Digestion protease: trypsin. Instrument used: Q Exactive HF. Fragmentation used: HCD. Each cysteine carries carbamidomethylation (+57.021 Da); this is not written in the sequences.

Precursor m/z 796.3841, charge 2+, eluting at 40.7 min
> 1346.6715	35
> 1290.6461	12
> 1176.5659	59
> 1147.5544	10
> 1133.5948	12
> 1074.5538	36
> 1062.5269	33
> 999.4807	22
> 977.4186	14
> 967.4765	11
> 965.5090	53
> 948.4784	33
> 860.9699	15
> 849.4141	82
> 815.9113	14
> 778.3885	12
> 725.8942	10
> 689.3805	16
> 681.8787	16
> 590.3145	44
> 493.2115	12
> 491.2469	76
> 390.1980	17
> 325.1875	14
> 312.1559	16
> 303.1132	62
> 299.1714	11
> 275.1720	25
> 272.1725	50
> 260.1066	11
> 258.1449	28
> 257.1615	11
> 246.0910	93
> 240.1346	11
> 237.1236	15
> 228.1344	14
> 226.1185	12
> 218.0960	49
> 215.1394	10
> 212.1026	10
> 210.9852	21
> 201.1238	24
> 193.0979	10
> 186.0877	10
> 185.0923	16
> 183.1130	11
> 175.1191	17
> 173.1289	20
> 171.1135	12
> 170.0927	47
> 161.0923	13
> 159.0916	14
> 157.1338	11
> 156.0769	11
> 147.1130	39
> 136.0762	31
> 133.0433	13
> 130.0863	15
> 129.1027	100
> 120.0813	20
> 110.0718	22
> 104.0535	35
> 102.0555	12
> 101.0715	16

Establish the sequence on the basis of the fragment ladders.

The precursor ion (m/z 796.3841, charge 2+) has a neutral mass of 1590.754 Da.

In the y series, reading runs from the C-terminus and begins at water plus a proton (19.018):
y1 147.1130: +128.0952 = K
y2 275.1720: +128.0590 = Q
y3 390.1980: +115.0260 = D
y4 491.2469: +101.0489 = T
y5 590.3145: +99.0676 = V
y6 689.3805: +99.0660 = V
y7 849.4141: +160.0336 = C(+57.02)
y8 948.4784: +99.0643 = V
y9 1062.5269: +114.0485 = N
y10 1176.5659: +114.0390 = N
y12 1346.6715: +170.1056 = maybe A + V, or G + L/I; order not shown
End of the y ladder to MH+: 245.09 = maybe M + N; order not shown

b-ion ladder, read starting at the N-terminus, from a single proton (1.007):
b2 246.0910: +245.0837 = maybe M + N; order not shown
b3 303.1132: +57.0222 = G

From b 303.1132, y 1176.5659 and the neutral mass: 113.09 = L/I

These steps get as far as [gap 245.0837]GLNNVCVVTDQK, leaving the gaps open. L stands for leucine or isoleucine, which have the same mass.

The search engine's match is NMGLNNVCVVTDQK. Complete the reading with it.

NM accounts for the 245.0837 gap (calc. 245.083).
Its calculated mass is 1590.749 Da, and the precursor gives 1590.754.

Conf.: confident, 99%
Fragment assignments: 101.0715 = imm Q; 104.0535 = imm M; 129.1027 = y1-H2O; 130.0863 = y1-NH3; 133.0433 = imm C(cam); 147.1130 = y1; 171.1135 = internal GL; 173.1289 = internal VT-CO; 183.1130 = internal VT-H2O; 201.1238 = internal VT; 218.0960 = a2; 228.1344 = internal LN; 246.0910 = b2; 257.1615 = y2-H2O; 258.1449 = y2-NH3; 260.1066 = internal VC; 275.1720 = y2; 303.1132 = b3; 390.1980 = y3; 491.2469 = y4; 590.3145 = y5; 689.3805 = y6; 849.4141 = y7; 948.4784 = y8; 1062.5269 = y9; 1176.5659 = y10; 1346.6715 = y12